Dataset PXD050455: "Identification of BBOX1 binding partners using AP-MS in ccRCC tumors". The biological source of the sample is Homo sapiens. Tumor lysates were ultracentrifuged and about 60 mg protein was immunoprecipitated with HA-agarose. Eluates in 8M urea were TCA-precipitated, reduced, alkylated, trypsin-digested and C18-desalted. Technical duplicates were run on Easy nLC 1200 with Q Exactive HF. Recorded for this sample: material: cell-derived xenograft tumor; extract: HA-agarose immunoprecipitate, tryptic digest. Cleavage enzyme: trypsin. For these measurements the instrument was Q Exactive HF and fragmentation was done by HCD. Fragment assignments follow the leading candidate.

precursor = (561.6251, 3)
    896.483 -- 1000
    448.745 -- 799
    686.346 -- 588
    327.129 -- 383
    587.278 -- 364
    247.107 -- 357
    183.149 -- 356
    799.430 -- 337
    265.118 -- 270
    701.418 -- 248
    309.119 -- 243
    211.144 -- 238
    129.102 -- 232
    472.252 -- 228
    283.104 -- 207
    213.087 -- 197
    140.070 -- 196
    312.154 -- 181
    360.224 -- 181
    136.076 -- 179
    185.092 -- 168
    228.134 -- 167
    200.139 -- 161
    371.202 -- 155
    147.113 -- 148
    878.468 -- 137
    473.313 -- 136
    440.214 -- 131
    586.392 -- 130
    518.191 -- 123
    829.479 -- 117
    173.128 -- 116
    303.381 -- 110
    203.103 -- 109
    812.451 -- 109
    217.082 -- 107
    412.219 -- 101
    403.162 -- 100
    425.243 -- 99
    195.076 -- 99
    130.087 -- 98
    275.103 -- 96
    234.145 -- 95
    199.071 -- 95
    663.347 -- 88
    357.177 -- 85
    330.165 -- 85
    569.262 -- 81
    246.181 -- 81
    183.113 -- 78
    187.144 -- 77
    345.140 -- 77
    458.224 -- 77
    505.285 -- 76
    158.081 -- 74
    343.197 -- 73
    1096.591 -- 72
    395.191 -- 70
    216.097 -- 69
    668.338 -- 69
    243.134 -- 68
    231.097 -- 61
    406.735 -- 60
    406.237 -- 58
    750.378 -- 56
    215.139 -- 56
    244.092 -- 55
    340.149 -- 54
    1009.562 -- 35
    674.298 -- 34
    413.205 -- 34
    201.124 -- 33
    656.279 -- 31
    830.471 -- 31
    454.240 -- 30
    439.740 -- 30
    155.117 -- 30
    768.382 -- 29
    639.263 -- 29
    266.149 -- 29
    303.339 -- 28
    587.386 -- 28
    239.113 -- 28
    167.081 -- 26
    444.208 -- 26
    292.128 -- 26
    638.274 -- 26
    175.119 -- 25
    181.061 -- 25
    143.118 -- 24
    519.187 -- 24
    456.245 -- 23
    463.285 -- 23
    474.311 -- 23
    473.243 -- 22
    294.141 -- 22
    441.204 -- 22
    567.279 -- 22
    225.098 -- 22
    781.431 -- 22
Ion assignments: none
Proposed peptide: none found
Neutral mass: 1681.853 Da